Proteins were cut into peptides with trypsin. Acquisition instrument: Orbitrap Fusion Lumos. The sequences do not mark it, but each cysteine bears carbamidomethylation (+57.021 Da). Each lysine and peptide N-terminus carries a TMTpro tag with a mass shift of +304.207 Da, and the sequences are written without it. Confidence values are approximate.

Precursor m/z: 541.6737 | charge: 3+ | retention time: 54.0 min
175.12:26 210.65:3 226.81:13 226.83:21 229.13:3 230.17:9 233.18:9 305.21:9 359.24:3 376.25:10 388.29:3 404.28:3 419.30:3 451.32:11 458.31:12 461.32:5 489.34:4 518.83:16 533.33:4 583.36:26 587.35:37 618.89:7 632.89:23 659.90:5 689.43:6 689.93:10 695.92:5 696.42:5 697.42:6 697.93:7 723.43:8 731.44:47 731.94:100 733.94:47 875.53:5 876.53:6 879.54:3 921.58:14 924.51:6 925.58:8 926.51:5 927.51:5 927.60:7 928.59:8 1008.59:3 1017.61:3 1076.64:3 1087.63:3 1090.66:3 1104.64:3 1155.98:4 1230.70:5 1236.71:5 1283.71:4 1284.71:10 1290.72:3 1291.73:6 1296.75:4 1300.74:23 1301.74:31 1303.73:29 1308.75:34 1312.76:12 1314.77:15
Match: ALKDEVIAR - 99%
Elemental formula: C60[13C]14H129N15[15N]4O20
Theoretical neutral mass: 1622.0012 Da
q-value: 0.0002
Measured neutral mass: 1621.999 Da
Order not shown by the fragments: none
Fragment matches:
| m/z | ion |
|---|---|
| 175.12 | y1+ |
| 229.13 | y2-NH3+ |
| 305.21 | cleaved tag |
| 359.24 | y3+ |
| 376.25 | b1+ |
| 458.31 | y4+ |
| 461.32 | b3++ |
| 489.34 | b2+ |
| 518.83 | b4++ |
| 583.36 | b5++ |
| 587.35 | y5+ |
| 632.89 | b6++ |
| 689.43 | b7++ |
| 689.93 | b7++ isotope |